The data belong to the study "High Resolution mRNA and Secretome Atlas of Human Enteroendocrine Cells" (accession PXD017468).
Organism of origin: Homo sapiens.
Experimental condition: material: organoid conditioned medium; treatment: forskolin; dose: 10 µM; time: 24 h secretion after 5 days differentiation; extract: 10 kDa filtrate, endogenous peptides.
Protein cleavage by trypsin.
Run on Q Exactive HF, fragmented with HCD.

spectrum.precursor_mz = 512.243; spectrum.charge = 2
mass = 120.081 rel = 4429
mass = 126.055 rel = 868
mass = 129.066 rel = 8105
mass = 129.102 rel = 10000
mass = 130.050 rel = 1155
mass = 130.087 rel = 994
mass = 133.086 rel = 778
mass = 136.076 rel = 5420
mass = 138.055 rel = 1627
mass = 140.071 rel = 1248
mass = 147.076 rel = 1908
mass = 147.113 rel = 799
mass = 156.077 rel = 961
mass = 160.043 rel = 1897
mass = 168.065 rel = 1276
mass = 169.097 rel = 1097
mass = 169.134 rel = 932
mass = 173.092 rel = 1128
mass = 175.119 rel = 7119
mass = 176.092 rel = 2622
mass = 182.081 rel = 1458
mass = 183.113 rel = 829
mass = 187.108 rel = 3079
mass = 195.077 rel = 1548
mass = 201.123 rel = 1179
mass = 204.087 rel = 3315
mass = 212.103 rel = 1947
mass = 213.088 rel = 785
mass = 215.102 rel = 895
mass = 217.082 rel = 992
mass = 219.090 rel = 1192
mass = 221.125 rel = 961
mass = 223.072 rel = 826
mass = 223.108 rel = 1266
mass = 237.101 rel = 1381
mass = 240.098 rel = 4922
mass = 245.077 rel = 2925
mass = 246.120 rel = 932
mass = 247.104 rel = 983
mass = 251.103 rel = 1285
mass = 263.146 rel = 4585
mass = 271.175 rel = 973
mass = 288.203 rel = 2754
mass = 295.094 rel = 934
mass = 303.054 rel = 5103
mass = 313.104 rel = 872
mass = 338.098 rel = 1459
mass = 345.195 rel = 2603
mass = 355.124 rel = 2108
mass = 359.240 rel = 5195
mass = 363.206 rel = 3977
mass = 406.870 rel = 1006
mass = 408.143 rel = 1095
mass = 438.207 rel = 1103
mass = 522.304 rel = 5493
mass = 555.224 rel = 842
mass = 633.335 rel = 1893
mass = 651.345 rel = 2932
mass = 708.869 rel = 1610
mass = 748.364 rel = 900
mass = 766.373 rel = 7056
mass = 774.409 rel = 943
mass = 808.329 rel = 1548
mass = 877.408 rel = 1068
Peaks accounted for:
136.076,Imm-Y
175.119,y1
240.098,b2-H2O
271.175,y2-NH3
288.203,y2
355.124,b3-H2O
359.240,y3
408.143,int(DEY)
522.304,y4
633.335,y5-H2O
651.345,y5
748.364,y6-H2O
766.373,y6
877.408,y7-NH3
Match: EQDEYALR
Assignment confidence: near certain, 99%
Molecular formula: C43H66N12O17; Share of listed intensity explained: 34%; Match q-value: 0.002; From protein: Trifunctional enzyme subunit beta, mitochondrial (HADHB, P55084); Termini: one end was not made by the enzyme; Order taken from the database: E1-Q2